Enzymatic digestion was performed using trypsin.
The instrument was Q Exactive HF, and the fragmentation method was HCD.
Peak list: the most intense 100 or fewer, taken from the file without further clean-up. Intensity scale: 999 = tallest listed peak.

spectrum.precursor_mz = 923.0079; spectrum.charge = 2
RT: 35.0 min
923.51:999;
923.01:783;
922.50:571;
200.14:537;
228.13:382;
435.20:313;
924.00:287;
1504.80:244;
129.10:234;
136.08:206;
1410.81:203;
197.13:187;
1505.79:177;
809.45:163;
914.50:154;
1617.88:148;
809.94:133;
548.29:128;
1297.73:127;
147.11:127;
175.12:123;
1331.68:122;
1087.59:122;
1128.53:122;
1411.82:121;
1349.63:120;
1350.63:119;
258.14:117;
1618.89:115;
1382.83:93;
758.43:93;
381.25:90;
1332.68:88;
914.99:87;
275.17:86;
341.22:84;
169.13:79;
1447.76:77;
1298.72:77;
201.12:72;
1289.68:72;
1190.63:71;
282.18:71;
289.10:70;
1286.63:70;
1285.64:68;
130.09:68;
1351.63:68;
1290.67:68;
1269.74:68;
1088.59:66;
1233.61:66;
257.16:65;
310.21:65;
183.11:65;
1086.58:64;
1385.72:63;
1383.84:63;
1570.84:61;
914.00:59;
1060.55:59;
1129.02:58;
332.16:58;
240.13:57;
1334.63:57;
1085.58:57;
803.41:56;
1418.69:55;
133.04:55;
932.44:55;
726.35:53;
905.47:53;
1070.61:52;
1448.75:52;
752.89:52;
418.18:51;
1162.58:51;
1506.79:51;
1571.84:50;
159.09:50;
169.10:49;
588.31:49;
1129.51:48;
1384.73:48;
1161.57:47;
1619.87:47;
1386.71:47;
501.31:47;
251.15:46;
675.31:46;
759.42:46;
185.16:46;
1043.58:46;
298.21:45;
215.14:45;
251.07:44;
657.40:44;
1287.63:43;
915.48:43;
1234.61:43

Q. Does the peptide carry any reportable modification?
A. Yes, the peptide carries carbamidomethylation on C14.

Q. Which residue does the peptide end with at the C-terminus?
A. Lysine, written K.

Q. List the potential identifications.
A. NILGGTVFREPIIC(+57.02)QK - 99%

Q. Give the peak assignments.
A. 923.51 (p++ isotope), 923.01 (p++), 200.14 (a2), 228.13 (b2), 435.20 (y3), 1504.80 (y13), 129.10 (y1-H2O), 1410.81 (b13), 1505.79 (y13 isotope), 809.45 (y14++), 914.50 (p-NH3++), 1617.88 (y14), 809.94 (y14++ isotope), 548.29 (y4), 1297.73 (b12), 147.11 (y1), 1087.59 (b10), 1411.82 (b13 isotope), 258.14 (y2-NH3), 1618.89 (y14 isotope), 758.43 (y6), 914.99 (p-NH3++ isotope), 275.17 (y2), 341.22 (b3), 1447.76 (y12), 1298.72 (b12 isotope), 201.12 (int TV), 1190.63 (y9), 289.10 (int C(+57.02)Q), 130.09 (y1-NH3), 1088.59 (b10 isotope), 257.16 (y2-H2O), 183.11 (int TV-H2O), 1570.84 (b14), 914.00 (p-H2O++), 133.04 (Imm-C(cam)), 752.89 (y13++), 418.18 (y3-NH3), 1506.79 (y13 2nd isotope), 1571.84 (b14 isotope)

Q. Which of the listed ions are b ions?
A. b2, b3, b10, b12, b13 and b14.

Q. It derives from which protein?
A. Isocitrate dehydrogenase [NADP] (pdam_00014030, A0A3M6TUZ8, Pocillopora damicornis), residues 142 to 157; the same sequence is also encoded elsewhere (other genes: 1).

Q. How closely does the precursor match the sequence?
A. Theoretical m/z 923.0062; mass error +1.8 ppm.

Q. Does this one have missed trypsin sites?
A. Total missed: 1 (after R9).